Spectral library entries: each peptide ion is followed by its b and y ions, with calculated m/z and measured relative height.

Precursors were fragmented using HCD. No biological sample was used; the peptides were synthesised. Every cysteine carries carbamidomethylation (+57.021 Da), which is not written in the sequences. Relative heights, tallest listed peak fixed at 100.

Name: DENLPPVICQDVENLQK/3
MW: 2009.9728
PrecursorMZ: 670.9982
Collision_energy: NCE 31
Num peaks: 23
147.113 52 y1
245.077 64 b2
275.171 10 y2
359.120 80 b3
365.708 3 y6^2
388.255 7 y3
472.204 2 b4
487.251 4 y8^2
502.298 38 y4
569.257 8 b5
631.341 32 y5
666.309 3 b6
721.869 6 y12^2
730.409 11 y6
765.378 12 b7
770.395 100 y13^2
845.436 27 y7
878.462 4 b8
883.959 10 y15^2
973.495 33 y8
1133.526 19 y9
1246.610 15 y10
1442.731 2 y12

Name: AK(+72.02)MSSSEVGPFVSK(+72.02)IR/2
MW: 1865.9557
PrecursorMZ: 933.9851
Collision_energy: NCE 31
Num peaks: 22
175.119 28 y1
272.160 100 b2
288.203 7 y2
403.201 27 b3
488.319 9 y3
490.233 3 b4
575.351 25 y4
664.297 5 b6
674.420 11 y5
821.488 3 y6
892.408 1 b8
918.541 34 y7
975.562 83 y8
1046.482 3 b10
1074.631 33 y9
1193.551 2 b11
1203.673 9 y10
1290.705 23 y11
1377.737 14 y12
1379.651 1 b13
1464.769 14 y13
1595.810 20 y14

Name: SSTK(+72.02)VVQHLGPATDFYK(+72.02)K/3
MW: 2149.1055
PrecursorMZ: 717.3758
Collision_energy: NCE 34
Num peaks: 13
147.113 100 y1
329.184 11 y4^2
347.229 48 y2
657.361 24 y4
788.412 20 y13^2
837.946 22 y14^2
873.435 24 y6
938.004 22 y15^2
944.472 19 y7
1041.525 38 y8
1098.547 76 y9
1109.595 19 b10
1348.690 18 y11

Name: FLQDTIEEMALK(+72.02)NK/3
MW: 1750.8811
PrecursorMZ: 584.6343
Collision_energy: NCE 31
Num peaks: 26
131.081 16 y2^2
147.113 100 y1
261.156 71 y2
261.160 71 b2
323.200 11 y5^2
388.720 10 y6^2
389.218 28 b3
453.242 12 y7^2
461.272 50 y3
504.245 9 b4
517.763 3 y8^2
574.356 58 y4
605.293 22 b5
645.393 46 y5
682.342 35 y11^2
718.377 12 b6
746.372 2 y12^2
746.374 2 b12^2
776.433 23 y6
803.395 5 b13^2
847.420 20 b7
905.476 10 y7
976.462 8 b8
1034.519 15 y8
1147.603 1 y9
1363.677 1 y11

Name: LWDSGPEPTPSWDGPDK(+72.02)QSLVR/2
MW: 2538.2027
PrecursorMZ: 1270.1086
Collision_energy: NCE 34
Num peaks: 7
175.119 53 y1
300.171 22 b2
502.230 16 b4
778.889 26 y13^2
802.478 48 y6
1071.579 100 y9
1556.770 40 y13

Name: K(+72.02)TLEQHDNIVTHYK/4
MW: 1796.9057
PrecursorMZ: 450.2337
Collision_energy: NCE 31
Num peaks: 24
147.113 87 y1
224.121 23 y3^2
274.645 3 y4^2
302.171 24 b2
310.176 33 y2
324.179 13 y5^2
380.721 2 y6^2
415.255 6 b3
447.235 11 y3
462.725 7 b7^2
495.256 5 y8^2
499.588 8 y12^3
519.746 100 b8^2
544.298 2 b4
548.283 56 y4
563.786 6 y9^2
576.288 10 b9^2
647.351 32 y5
692.336 13 y11^2
874.478 6 y7
924.442 1 b7
989.505 2 y8
1038.485 14 b8
1151.569 2 b9

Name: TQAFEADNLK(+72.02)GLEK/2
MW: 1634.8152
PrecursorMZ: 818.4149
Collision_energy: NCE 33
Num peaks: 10
147.113 27 y1
276.155 45 y2
301.151 6 b3
389.239 32 y3
448.219 41 b4
577.262 12 b5
763.326 23 b7
873.504 96 y7
1059.568 100 y9
1188.611 37 y10

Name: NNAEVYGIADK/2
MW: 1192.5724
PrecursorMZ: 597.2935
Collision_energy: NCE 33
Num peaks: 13
147.113 79 y1
229.093 87 b2
262.140 28 y2
300.130 40 b3
333.177 72 y3
429.173 15 b4
446.261 14 y4
503.282 64 y5
666.346 100 y6
765.414 80 y7
894.457 70 y8
965.494 46 y9
1079.537 6 y10

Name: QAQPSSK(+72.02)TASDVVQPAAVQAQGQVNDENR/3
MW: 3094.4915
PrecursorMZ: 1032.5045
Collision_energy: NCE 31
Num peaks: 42
175.119 30 y1
200.103 23 b2
289.162 33 y2
328.162 32 b3
400.201 4 b7^2
418.204 18 y3
450.725 7 b8^2
486.243 3 b9^2
512.246 2 b5
533.231 41 y4
565.763 5 y10^2
587.273 15 b11^2
599.278 4 b6
636.807 16 b12^2
647.274 57 y5
746.343 27 y6
798.890 100 y15^2
798.897 100 b15^2
799.394 87 b7
834.415 10 b16^2
862.919 29 y16^2
874.401 11 y7
900.442 17 b8
919.468 3 b18^2
931.423 90 y8
971.479 20 b9
1019.501 11 y19^2
1059.481 47 y9
1130.518 67 y10
1173.538 53 b11
1258.577 72 y11
1272.607 32 b12
1357.646 9 y12
1371.675 47 b13
1384.676 5 y26^2
1428.683 3 y13
1499.720 13 y14
1499.734 13 b14
1596.772 65 y15
1596.786 65 b15
1724.831 6 y16
1738.861 2 b17

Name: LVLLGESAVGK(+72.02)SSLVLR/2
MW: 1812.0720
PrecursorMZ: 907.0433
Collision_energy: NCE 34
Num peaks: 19
175.119 30 y1
213.160 71 b2
288.203 13 y2
326.244 39 b3
387.271 8 y3
439.328 3 b4
500.355 3 y4
587.388 7 y5
674.420 22 y6
874.536 16 y7
931.557 83 y8
1030.625 45 y9
1101.663 35 y10
1188.695 52 y11
1313.731 9 b13
1317.737 22 y12
1374.759 100 y13
1487.843 29 y14
1600.927 12 y15

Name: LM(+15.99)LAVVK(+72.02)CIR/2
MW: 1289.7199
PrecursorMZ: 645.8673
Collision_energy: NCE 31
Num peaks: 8
175.119 100 y1
261.127 79 b2
288.203 31 y2
374.211 54 b3
445.248 15 b4
544.316 9 b5
846.487 1 y6
1003.531 2 b8

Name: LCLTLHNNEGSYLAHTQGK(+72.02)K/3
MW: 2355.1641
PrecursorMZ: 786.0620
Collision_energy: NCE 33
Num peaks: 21
147.113 48 y1
347.229 16 y2
385.711 44 y6^2
404.250 65 y3
421.230 25 y7^2
477.772 23 y8^2
532.309 23 y4
633.357 100 y5
770.416 81 y6
809.895 36 y14^2
841.453 94 y7
878.424 86 y15^2
934.966 32 y16^2
954.537 57 y8
976.968 16 b17^2
985.490 29 y17^2
1005.479 23 b18^2
1042.032 42 y18^2
1261.654 34 y11
1504.739 19 y13
1618.782 17 y14

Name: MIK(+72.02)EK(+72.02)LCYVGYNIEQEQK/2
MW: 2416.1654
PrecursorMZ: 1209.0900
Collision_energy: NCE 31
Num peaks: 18
147.113 13 y1
245.132 6 b2
275.171 10 y2
404.214 9 y3
445.248 51 b3
532.273 13 y4
574.291 24 b4
661.315 39 y5
774.399 41 y6
774.407 41 b5
887.491 18 b6
888.442 17 y7
1051.505 25 y8
1108.527 100 y9
1207.595 41 y10
1309.653 6 b9
1366.675 1 b10
1370.659 29 y11

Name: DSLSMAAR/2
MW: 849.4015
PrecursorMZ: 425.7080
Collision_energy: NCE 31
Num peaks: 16
175.119 17 y1
203.066 22 b2
224.620 1 y4^2
246.156 5 y2
316.150 4 b3
317.193 17 y3
324.679 1 y6^2
368.195 1 y7^2
403.182 3 b4
448.234 30 y4
534.223 1 b5
535.266 100 y5
605.260 1 b6
648.350 29 y6
676.297 1 b7
735.382 1 y7